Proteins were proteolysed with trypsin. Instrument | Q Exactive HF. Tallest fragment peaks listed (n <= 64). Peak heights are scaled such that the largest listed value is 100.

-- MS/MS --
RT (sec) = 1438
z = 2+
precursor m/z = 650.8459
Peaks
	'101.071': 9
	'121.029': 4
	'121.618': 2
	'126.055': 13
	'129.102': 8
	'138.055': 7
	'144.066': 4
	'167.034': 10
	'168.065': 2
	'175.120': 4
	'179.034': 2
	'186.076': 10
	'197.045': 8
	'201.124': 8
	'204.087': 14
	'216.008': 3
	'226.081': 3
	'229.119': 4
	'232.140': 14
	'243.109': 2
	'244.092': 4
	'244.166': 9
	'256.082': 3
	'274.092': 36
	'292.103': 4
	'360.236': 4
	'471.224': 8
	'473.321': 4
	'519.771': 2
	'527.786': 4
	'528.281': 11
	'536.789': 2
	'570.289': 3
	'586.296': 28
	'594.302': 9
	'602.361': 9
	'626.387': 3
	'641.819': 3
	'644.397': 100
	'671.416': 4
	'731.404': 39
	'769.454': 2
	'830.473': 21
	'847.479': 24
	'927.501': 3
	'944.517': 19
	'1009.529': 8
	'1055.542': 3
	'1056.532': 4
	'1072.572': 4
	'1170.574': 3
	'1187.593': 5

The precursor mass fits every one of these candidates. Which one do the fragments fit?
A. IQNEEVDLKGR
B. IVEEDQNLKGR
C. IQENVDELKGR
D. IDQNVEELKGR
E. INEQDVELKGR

Pick D, IDQNVEELKGR. b and y ions with a match: 6 for A, 6 for B, 7 for C, 15 for D and 8 for E.

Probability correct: 99%
Fragment annotation: 101.071 is imm. Q | 175.120 is y1 | 201.124 is a2 | 229.119 is b2 | 232.140 is y2 | 360.236 is y3 | 471.224 is b4 | 473.321 is y4 | 527.786 is y9-18^2+ | 528.281 is y9-17^2+ | 536.789 is y9^2+ | 570.289 is b5 | 594.302 is y10^2+ | 602.361 is y5 | 731.404 is y6 | 830.473 is y7 | 927.501 is y8-17 | 944.517 is y8 | 1055.542 is y9-17 | 1072.572 is y9 | 1170.574 is y10-17 | 1187.593 is y10